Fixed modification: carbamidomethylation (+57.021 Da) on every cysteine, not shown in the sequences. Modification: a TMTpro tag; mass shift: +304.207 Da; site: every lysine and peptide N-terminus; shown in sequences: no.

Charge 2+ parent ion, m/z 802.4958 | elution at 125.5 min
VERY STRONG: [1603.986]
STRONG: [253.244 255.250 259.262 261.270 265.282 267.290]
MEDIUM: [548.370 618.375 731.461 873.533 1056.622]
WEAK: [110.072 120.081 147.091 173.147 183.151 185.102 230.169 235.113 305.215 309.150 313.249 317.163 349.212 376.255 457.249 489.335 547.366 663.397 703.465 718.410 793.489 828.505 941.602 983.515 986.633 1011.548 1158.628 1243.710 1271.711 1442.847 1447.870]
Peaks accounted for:
548.370	y2 +PK
663.397	y3 +D
873.533	y5 +PI
376.255	b1 +A
489.335	b2 +I
618.375	b3 +E
731.461	b4 +L
828.505	b5 +P
941.602	b6 +I
1056.622	b7 +D
703.465	a4
793.489	p-H2O++
1603.986	p
305.215	whole tag
Suggested sequence: AIELPIDPK, probability 99%
Elemental formula: C62[13C]14H128N12[15N]4O20
Calculated monoisotopic mass: 1602.9842 Da
Bond coverage: 7 of 8
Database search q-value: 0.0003
Residues whose order the peaks leave open: P8-K9

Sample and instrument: The sample material stems from Cricetulus griseus. Recorded for this sample: run type: fraction series; strain: CHO-K1 GS; material: cells; extract: tryptic peptides, high pH reversed-phase fraction; fraction: fraction 3. Digestion enzyme: trypsin. Instrument: timsTOF Pro.